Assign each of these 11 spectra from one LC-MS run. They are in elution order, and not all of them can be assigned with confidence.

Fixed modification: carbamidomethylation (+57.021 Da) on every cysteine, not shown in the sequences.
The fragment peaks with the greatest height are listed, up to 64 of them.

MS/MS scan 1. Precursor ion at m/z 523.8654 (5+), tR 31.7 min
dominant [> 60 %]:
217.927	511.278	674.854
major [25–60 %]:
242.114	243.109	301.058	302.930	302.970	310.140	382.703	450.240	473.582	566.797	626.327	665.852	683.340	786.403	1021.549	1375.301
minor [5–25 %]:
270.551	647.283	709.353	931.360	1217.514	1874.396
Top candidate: NQKPSQVN(+0.98)GAPGSPTEPAGQKQHQK isolated at M+1
Match probability: 60%
Close rivals: another sequence or form (40%)
Fragment ions: 242.114 PGS internal, 243.109 b2, 382.703 b7-H2O++, 450.240 y12+++, 511.278 y9++, 566.797 y10-H2O++, 626.327 y11++, 665.852 y12-H2O++, 674.854 y12++, 683.340 b6, 709.353 y13-H2O++, 786.403 y15-H2O++, 1021.549 y9

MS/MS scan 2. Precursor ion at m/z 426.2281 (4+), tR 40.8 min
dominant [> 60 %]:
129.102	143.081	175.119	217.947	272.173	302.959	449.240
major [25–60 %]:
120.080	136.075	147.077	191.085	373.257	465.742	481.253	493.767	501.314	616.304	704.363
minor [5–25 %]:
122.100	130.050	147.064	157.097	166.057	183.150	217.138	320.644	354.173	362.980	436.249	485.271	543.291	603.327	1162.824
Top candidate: IMVHPHVTAVSEQPR isolated at M+1
Match probability: 75%
Close rivals: another sequence or form (25%)
Fragment ions: 175.119 y1, 217.138 a2, 272.173 y2, 449.240 b8-H2O++, 481.253 b4, 493.767 b9++, 543.291 b10++, 616.304 y5

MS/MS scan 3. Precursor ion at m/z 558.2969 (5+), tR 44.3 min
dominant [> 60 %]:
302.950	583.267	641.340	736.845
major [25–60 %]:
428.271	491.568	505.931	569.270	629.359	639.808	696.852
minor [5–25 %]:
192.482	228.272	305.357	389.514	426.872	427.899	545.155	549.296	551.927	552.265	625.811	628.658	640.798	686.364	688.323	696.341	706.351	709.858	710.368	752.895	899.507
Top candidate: SSRGNGHFQGHLLLPGEQIQPKQEK isolated at M+2
Match probability: 60%
Close rivals: another sequence or form (40%)
Fragment ions: 426.872 b12+++, 427.899 y11+++, 583.267 b11++, 629.359 y5, 639.808 b12++, 641.340 y11++, 696.341 b13++, 752.895 b14++, 899.507 y16-NH3++

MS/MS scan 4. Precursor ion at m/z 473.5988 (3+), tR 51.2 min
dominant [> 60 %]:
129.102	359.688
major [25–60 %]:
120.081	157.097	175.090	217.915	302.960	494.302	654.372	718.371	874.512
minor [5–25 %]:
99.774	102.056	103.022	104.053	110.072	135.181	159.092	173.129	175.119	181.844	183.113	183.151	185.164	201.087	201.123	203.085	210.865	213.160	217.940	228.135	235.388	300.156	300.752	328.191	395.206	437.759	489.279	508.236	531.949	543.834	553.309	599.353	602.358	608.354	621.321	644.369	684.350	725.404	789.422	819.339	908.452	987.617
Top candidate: MAEVIGSKLNISR isolated at M+1
Match probability: 99%
Elemental formula: C60H108N18O19S
Share of listed intensity explained: 27%
Order not fixed by the main ion series: M1-A2, G6-K8, N10-S12
Fragment ions: 102.056 imm. E, 104.053 imm. M, 175.090 a2, 175.119 y1, 203.085 b2, 300.156 AEV internal, 437.759 y8++, 489.279 y4, 494.302 y9++, 543.834 y10++, 599.353 y11-H2O++, 602.358 y5, 608.354 y11++, 874.512 y8

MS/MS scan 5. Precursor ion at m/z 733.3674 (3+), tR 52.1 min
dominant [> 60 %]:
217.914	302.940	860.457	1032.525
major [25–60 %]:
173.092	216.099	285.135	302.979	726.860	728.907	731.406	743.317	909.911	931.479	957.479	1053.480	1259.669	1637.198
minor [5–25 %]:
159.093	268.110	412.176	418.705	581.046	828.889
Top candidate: FHQDQSPVGGLTAEDIEKAR
Match probability: 90%
Elemental formula: C94H148N28O33
Share of listed intensity explained: 59%
Order not fixed by the main ion series: F1-H2, Q3-S6, P7-V8, D15-R20
Fragment ions: 173.092 TA internal, 216.099 QS internal, 285.135 b2, 412.176 b7-NH3++, 731.406 y6, 743.317 b6, 860.457 y7, 931.479 y8, 957.479 y18++, 1032.525 y9, 1053.480 b10, 1259.669 y12

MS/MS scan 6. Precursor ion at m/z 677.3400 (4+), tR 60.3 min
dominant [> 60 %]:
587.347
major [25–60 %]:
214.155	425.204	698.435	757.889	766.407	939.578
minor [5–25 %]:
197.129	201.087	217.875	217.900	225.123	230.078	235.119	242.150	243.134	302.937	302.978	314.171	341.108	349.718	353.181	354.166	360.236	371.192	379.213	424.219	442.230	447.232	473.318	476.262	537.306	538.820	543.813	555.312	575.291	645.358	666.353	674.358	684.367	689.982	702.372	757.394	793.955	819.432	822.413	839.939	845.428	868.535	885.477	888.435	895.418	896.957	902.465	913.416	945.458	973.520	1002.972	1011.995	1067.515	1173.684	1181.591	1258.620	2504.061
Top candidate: QLEALENDNFQDDPHAGLPQLGKR isolated at M+1
Match probability: 99%
Elemental formula: C116H181N35O40
Share of listed intensity explained: 72%
Order not fixed by the main ion series: Q1-L2, E6-D8, G17-L18, P19-Q20, G22-R24
Fragment ions: 201.087 EA internal, 214.155 a2, 225.123 b2-NH3, 230.078 ND internal, 235.119 PH internal, 242.150 b2, 243.134 LE internal, 314.171 LEA internal, 349.718 y6++, 353.181 b3-H2O, 354.166 b3-NH3, 360.236 y3, 371.192 b3, 424.219 b4-H2O, 425.204 b4-NH3, 442.230 b4, 473.318 y4, 476.262 PHAGL internal, 537.306 b5-H2O, 538.820 y10++, 555.312 b5, 587.347 y11++, 666.353 b6-H2O, 698.435 y6, 702.372 y13++, 757.394 y14-H2O++, 757.889 y14-NH3++, 766.407 y14++, 839.939 y15++, 868.535 y8, 888.435 y16-NH3++, 895.418 b8-H2O, 896.957 y16++, 913.416 b8, 939.578 y9, 945.458 y17-H2O++, 1002.972 y18-NH3++, 1173.684 y11

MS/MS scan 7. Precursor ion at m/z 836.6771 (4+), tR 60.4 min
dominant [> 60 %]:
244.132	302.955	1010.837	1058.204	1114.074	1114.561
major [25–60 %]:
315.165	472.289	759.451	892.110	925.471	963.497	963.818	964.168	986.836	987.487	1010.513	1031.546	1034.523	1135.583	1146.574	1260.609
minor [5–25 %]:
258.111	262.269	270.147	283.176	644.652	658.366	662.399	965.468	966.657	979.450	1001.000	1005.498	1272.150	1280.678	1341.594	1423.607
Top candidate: TAAAAADVNGFKPLSGNEQLKNN(+0.98)GNSTSLPLSR
Match probability: 90%
Elemental formula: C141H231N43O51
Share of listed intensity explained: 34%
Order not fixed by the main ion series: T1-A3, A6-K12, P13-S15, G16-K21, G24-L29, P30-R33
Fragment ions: 244.132 b3, 258.111 AAD internal, 315.165 b4, 472.289 y4, 965.468 y18++, 986.836 y28+++, 1010.513 y29+++, 1031.546 y10, 1114.074 y21++, 1146.574 y11, 1260.609 y12

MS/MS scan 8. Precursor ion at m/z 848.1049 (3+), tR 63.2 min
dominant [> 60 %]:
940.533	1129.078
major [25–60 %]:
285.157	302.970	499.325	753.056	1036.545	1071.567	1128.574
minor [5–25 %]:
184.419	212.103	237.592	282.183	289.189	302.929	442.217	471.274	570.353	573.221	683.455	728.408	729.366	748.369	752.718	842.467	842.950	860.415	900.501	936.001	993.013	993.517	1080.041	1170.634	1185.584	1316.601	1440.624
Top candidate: VANPSSDADGQSLKVMPCLAPIAAK isolated at M+2
Match probability: 99%
Elemental formula: C108H182N30O36S2
Share of listed intensity explained: 74%
Order not fixed by the main ion series: V1-A2, D7-D9, G10-K14, P17-C18, P21-I22, A23-K25
Fragment ions: 212.103 NP internal, 282.183 LAP internal, 285.157 b3, 289.189 y3, 499.325 y5, 570.353 y6, 683.455 y7, 752.718 y22+++, 753.056 y22+++ 13C, 842.467 y16++, 940.533 y9, 993.013 y19++, 993.517 y19++ 13C, 1036.545 y20++, 1071.567 y10, 1080.041 y21++, 1128.574 y22++, 1129.078 y22++ 13C, 1170.634 y11, 1185.584 y23++

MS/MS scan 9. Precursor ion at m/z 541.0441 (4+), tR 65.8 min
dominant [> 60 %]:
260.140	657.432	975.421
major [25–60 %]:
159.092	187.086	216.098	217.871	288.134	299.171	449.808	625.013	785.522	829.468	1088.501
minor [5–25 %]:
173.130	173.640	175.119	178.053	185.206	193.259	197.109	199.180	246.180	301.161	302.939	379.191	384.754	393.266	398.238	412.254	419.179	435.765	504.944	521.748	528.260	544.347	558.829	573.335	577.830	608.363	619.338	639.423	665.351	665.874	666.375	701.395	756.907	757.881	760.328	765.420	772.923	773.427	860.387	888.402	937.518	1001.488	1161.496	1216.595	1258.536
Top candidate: TWSQIMREDDIKINALVK isolated at M+1
Match probability: 90%
Elemental formula: C95H158N26O29S
Share of listed intensity explained: 49%
Order not fixed by the main ion series: T1-W2, S3-Q4, M6-D10, N14-L16, V17-K18
Fragment ions: 159.092 imm. W, 216.098 SQ internal, 246.180 y2, 260.140 a2, 288.134 b2, 299.171 INA internal, 384.754 y7-NH3++, 393.266 y7++, 398.238 NALV internal, 412.254 INAL internal, 449.808 y8++, 544.347 y5, 625.013 y16+++, 657.432 y6, 772.923 y13++, 773.427 y13++ 13C, 785.522 y7, 829.468 y14++

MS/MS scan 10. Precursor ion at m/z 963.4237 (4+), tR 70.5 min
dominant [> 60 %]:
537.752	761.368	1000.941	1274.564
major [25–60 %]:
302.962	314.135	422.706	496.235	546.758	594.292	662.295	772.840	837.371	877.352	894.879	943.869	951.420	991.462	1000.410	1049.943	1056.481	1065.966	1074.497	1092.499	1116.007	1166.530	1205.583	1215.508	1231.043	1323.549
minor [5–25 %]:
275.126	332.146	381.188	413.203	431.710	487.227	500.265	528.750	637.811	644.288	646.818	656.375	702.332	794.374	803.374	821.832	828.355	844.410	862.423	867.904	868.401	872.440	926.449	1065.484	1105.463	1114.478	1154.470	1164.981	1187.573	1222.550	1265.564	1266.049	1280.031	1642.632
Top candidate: HHNSSVVTETISETTEVLDEPFEDS(+79.97)DSERPMPR
Match probability: 90%
Close rivals: HHNSSVVTETISETTEVLDEPFEDSDS(+79.97)ERPMPR (5%)
Localization is not certain.
Elemental formula: C157H245N44O65PS
Share of listed intensity explained: 91%
Order not fixed by the main ion series: N3-V6, D19-E20, P21-D24, S25-D26, S27-E28, P30-R33
Fragment ions under the best match: 275.126 b2, 314.135 TET-H2O internal, 332.146 TET internal, 381.188 b7++, 422.706 b8-H2O++, 431.710 b8++, 487.227 b9-H2O++, 496.235 b9++, 500.265 y4, 528.750 y9-H3PO4++, 537.752 b10-H2O++, 546.758 b10++, 594.292 b11-H2O++, 637.811 b12-H2O++, 644.288 b6-H2O, 646.818 b12++, 656.375 y5, 662.295 b6, 702.332 b13-H2O++, 761.368 b7, 772.840 y13-H3PO4++, 803.374 b15-H2O++, 821.832 y13++, 837.371 y14-H3PO4++, 844.410 b8-H2O, 862.423 b8, 867.904 b16-H2O++, 868.401 b16-NH3++, 872.440 y7, 877.352 y14-H2O++, 894.879 y15-H3PO4++, 926.449 b17++, 943.869 y15++, 951.420 y16-H3PO4++, 991.462 b9, 1000.410 y16++, 1000.941 y17-H3PO4++, 1049.943 y17++, 1056.481 y9-H3PO4, 1065.484 y18-H3PO4++, 1074.497 b10-H2O, 1092.499 b10, 1105.463 y18-H2O++, 1114.478 y18++, 1116.007 y19-H3PO4++, 1154.470 y9, 1164.981 y19++, 1166.530 y20-H3PO4++, 1187.573 b11-H2O, 1205.583 b11, 1215.508 y20++, 1231.043 y21-H3PO4++, 1274.564 y22-H3PO4++, 1280.031 y21++, 1323.549 y22++, 1642.632 y13

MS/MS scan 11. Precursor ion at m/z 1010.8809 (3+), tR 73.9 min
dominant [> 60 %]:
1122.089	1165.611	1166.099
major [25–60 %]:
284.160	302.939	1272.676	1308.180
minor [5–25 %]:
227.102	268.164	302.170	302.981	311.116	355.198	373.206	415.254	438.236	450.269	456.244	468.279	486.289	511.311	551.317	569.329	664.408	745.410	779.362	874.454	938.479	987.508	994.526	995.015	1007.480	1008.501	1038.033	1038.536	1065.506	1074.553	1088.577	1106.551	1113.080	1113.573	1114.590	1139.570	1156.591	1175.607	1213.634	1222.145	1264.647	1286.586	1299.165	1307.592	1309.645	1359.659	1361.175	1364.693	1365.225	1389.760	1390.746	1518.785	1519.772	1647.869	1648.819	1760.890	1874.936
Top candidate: TSIIATISPASLNLEETLSTLEYAHRAK isolated at M+1
Match probability: 99%
Elemental formula: C133H221N35O45
Share of listed intensity explained: 56%
Order not fixed by the main ion series: T1-I3, P9-A10, L14-E15, T17-L18, T20-L21, Y23-A24, H25-K28
Fragment ions: 284.160 b3-H2O, 302.170 b3, 373.206 y6++, 415.254 b4, 468.279 b5-H2O, 486.289 b5, 511.311 y4, 569.329 b6-H2O, 745.410 y6, 874.454 y7, 994.526 y17++, 1038.033 y18++, 1038.536 y18++ 13C, 1088.577 y9, 1113.080 y20-H2O++, 1113.573 y20-NH3++, 1122.089 y20++, 1156.591 y21-H2O++, 1165.611 y21++, 1175.607 y10, 1213.634 y22-NH3++, 1222.145 y22++, 1272.676 y23++, 1299.165 y24-H2O++, 1308.180 y24++, 1389.760 y12, 1518.785 y13, 1760.890 y15, 1874.936 y16

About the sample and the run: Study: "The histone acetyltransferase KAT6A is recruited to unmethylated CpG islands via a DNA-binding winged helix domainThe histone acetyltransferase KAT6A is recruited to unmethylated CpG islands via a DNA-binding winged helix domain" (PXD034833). Source organism: Homo sapiens. Affinity purification–mass spectrometry to identify interaction partners of the histone acetyltransferase KAT6A. FLAG-HA-tagged wild-type KAT6A, a winged helix WH1 KQ-AA DNA-binding mutant and a FLAG-HA-GFP control were stably expressed in HEK293 cells and immunoprecipitated, in biological triplicates. Sample conditions: strain: HEK293; material: cells; extract: FLAG immunoprecipitation. The protease used was trypsin. Acquired on Q Exactive HF with HCD.